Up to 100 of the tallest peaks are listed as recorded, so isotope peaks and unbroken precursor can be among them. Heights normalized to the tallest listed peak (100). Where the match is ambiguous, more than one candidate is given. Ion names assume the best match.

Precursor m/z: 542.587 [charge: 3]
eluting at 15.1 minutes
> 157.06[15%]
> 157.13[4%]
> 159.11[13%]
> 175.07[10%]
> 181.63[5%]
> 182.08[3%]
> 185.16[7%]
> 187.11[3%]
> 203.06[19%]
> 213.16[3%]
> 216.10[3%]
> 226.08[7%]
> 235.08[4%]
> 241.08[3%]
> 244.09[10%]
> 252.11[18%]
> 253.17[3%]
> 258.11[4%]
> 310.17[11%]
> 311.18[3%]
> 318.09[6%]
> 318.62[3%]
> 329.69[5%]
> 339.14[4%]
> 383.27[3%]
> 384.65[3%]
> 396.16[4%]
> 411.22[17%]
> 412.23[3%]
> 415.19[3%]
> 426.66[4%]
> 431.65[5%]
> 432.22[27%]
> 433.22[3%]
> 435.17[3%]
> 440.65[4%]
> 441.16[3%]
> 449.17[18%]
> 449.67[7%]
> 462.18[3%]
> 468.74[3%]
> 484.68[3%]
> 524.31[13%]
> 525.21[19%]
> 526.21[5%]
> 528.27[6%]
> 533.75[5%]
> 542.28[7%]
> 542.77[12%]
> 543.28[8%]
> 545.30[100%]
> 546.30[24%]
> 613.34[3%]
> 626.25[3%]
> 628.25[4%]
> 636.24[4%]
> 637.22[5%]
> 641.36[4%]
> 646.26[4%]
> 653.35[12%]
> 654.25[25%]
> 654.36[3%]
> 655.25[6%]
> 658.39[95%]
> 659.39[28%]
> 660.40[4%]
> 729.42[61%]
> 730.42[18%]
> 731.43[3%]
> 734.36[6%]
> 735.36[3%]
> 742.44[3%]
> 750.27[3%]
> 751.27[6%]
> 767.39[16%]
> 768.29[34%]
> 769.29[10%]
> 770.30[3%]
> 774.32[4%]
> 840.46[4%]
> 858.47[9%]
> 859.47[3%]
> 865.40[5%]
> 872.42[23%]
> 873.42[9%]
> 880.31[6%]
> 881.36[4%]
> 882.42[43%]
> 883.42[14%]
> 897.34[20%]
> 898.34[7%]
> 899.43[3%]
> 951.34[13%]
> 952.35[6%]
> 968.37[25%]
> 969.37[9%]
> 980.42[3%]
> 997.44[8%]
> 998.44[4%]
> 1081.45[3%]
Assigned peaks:
int(EN-CO): 216.10
int(EN-H2O): 226.08
b2-NH3: 235.08
int(EN): 244.09
b2: 252.11
y2-H2O: 258.11
b6-H2O++: 318.62
y5++: 329.69
b3: 339.14
int(LLR): 383.27
b7++: 384.65
b4: 396.16
y3-NH3: 415.19
y3: 432.22
y3 isotope: 433.22
b8-NH3++: 440.65
b8-NH3++ isotope: 441.16
b8++: 449.17
b8++ isotope: 449.67
b9++: 484.68
b5: 525.21
b5 isotope: 526.21
y4-NH3: 528.27
y4: 545.30
y4 isotope: 546.30
a6: 626.25
b6-H2O: 636.24
b6-NH3: 637.22
y5-NH3: 641.36
b6: 654.25
b6 isotope: 655.25
y5: 658.39
y5 isotope: 659.39
y5 2nd isotope: 660.40
y6: 729.42
y6 isotope: 730.42
y6 2nd isotope: 731.43
b7-H2O: 750.27
b7-NH3: 751.27
b7: 768.29
b7 isotope: 769.29
b7 2nd isotope: 770.30
y7-H2O: 840.46
y7: 858.47
y7 isotope: 859.47
b8-NH3: 880.31
b8: 897.34
b8 isotope: 898.34
b9-NH3: 951.34
b9-NH3 isotope: 952.35
b9: 968.37
b9 isotope: 969.37
b10: 1081.45
Proposed peptide: NHSGEENEALLREQ 99%
PTMs: none; Elemental formula: C65H104N22O27; Explained intensity: 66%; Protein match: Protein MEH1 (MEH1, Q02205); Residues: 10-23; Organism: Saccharomyces cerevisiae; Observed mass: 1624.739 Da; Residues whose order the peaks leave open: N1-H2, R12-Q14

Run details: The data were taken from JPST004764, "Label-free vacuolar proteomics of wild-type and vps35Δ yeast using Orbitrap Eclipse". Taxonomy: Saccharomyces cerevisiae. Recorded for this sample: strain: BY4741; material: isolated vacuoles; genotype: vps35 deletion; time: stationary phase. Protease: trypsin. Fragmentation by HCD; spectra measured on Orbitrap Eclipse.